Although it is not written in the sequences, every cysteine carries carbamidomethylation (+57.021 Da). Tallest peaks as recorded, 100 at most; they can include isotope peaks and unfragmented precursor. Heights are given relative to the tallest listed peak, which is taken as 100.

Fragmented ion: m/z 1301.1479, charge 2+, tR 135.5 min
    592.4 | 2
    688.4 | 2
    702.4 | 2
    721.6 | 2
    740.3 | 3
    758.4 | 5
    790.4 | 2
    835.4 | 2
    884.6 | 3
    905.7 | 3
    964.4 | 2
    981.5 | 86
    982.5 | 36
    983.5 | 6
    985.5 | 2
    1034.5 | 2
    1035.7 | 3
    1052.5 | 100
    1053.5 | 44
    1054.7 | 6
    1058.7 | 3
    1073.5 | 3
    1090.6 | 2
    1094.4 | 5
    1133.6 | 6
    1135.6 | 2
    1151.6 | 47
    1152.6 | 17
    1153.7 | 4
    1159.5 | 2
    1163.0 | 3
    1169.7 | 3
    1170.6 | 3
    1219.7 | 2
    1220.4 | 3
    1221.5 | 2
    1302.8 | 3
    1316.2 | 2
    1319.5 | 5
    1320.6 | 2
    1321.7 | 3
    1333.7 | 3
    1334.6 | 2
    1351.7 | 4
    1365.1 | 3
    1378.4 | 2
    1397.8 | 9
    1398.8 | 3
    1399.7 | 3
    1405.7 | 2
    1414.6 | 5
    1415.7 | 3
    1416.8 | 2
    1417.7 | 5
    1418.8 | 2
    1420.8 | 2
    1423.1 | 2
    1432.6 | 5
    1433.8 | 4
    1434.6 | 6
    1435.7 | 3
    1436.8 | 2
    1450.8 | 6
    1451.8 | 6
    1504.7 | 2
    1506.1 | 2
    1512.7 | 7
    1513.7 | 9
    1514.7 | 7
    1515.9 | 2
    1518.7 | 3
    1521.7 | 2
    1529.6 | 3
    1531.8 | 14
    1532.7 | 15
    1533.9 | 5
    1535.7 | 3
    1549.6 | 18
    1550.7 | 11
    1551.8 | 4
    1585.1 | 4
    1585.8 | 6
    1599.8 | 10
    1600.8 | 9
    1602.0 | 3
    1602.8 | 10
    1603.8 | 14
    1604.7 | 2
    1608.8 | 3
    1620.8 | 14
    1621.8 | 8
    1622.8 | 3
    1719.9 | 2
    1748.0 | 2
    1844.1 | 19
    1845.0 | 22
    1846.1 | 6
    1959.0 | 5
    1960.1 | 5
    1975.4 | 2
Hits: {"LSVDAGTNPFSDFVVAPYEQIGFK": "firm"}
Monoisotopic mass: 2600.2799 Da
Precursor mass error: +0.5 ppm
Share of listed intensity explained: 74%
Bonds covered: 11 of 23
Observed mass: 2600.281 Da
Stretches of unproven order: L1-A5, G6-N8, P9-F10, Y18-E19, Q20-K24
Assignments: 1052.5 y9, 981.5 y8, 1151.6 y10, 1053.5 y9 iso1, 982.5 y8 iso1, 1845.0 y16 iso1, 1844.1 y16, 1549.6 b15, 1152.6 y10 iso1, 1532.7 b15-NH3, 1620.8 b16, 1603.8 b16-NH3, 1531.8 b15-H2O, 1550.7 b15 iso1, 1602.8 b16-H2O, 1599.8 y14, 1600.8 y14 iso1, 1397.8 y12, 1621.8 b16 iso1, 1512.7 y13, 1451.8 b14 iso1, 1450.8 b14, 1133.6 y10-H2O, 1533.9 b15-NH3 iso1, 1432.6 b14-H2O, 758.4 b8, 1351.7 b13, 740.3 b8-H2O, 1058.7 y19++, 1398.8 y12 iso1, 884.6 y7, 1034.5 y9-H2O, 964.4 y8-NH3, 985.5 b10-NH3, 1604.7 b16-NH3 iso1, 592.4 y5, 1521.7 a15

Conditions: Recorded for this sample: organism: Bdellovibrio bacteriovorus; material: cells; extract: sucrose gradient top fraction (soluble cytosolic proteins); method: LTQ Orbitrap Velos, CID, 120 min stepped gradient. Digestion protease: trypsin. Fragment ions were generated by CID. Low-resolution MS/MS; allow 0.5 m/z on fragment masses.